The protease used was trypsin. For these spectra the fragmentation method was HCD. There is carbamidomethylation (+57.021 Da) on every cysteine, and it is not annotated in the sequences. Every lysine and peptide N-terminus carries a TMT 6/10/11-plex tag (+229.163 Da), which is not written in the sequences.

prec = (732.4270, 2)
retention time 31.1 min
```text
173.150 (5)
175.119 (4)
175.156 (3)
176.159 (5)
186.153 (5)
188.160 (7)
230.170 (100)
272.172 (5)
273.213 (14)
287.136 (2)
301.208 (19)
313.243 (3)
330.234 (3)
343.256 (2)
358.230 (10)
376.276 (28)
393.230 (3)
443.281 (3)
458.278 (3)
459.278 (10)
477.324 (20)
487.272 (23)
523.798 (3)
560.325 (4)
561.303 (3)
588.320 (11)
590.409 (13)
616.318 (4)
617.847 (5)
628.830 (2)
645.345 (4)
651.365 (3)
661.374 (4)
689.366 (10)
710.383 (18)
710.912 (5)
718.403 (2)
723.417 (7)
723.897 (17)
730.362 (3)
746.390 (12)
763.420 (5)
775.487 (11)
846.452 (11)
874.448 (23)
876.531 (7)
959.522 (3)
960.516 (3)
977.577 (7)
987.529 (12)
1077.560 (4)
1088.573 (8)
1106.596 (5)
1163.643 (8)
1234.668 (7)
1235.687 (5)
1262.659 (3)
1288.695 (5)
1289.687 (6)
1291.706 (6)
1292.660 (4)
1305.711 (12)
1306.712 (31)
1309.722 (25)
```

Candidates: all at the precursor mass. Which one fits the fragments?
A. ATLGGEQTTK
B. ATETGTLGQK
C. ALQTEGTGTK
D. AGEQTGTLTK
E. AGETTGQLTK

Candidate E, AGETTGQLTK. In terms of matched b and y ions, the counts are 6 for A, 7 for B, 6 for C, 11 for D and 16 for E.

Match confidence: firm
What each peak is: tag ion 230.17, a1 273.21, TGQ internal 287.14, b1 301.21, a2 330.23, b2 358.23, y1 376.28, a3 459.28, y2 477.32, b3 487.27, a4 560.33, b4 588.32, y3 590.41, a5 661.37, b5 689.37, prec-H2O++ 723.42, b6 746.39, y5 775.49, a7 846.45, b7 874.45, y6 876.53, y7 977.58, b8 987.53, b9 1088.57, y9 1163.64